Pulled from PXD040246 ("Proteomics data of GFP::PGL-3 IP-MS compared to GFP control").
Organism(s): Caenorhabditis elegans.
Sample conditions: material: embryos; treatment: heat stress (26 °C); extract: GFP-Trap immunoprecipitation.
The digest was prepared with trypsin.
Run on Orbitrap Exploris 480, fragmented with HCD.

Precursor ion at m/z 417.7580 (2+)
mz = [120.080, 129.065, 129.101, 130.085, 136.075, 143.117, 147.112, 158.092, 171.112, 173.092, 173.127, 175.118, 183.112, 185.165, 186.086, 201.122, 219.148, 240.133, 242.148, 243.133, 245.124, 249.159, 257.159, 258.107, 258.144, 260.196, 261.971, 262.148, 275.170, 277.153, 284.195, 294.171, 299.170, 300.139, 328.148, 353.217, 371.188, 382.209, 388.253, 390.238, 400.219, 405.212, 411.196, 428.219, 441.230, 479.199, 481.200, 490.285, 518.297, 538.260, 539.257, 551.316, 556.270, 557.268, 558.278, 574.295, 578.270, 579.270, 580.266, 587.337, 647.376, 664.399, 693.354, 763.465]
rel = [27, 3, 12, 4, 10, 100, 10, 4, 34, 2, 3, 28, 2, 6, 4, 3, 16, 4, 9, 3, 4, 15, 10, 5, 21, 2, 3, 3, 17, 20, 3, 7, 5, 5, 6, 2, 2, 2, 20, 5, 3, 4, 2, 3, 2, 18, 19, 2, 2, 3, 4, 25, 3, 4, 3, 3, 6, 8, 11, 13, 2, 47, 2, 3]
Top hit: AVLYIQK (confidence 99%)
Modified residues: none
Formula: C40H67N9O10
Precursor mass error: +0.4 ppm
Matched intensity: 59%
Backbone bonds with an ion: 6 of 6
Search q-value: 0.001
From protein: Dynein heavy chain 7, axonemal (CELE_W05H9.2, Q23178)
Location: 350-356
Observed mass: 833.501 Da
Labelled peaks: {"y1": 147.112, "y2": 275.170, "y3": 388.253, "y4": 551.316, "y5": 664.399, "y6": 763.465, "b2": 171.112, "b3": 284.195, "y1-H2O": 129.101, "y1-NH3": 130.085, "y2-H2O": 257.159, "y2-NH3": 258.144, "y5-NH3": 647.376, "a2": 143.117, "internal IQ": 242.148, "internal LY-CO": 249.159, "internal LY": 277.153, "internal LYI": 390.238, "internal YIQ": 405.212, "internal LYIQ": 518.297, "immonium Y": 136.075}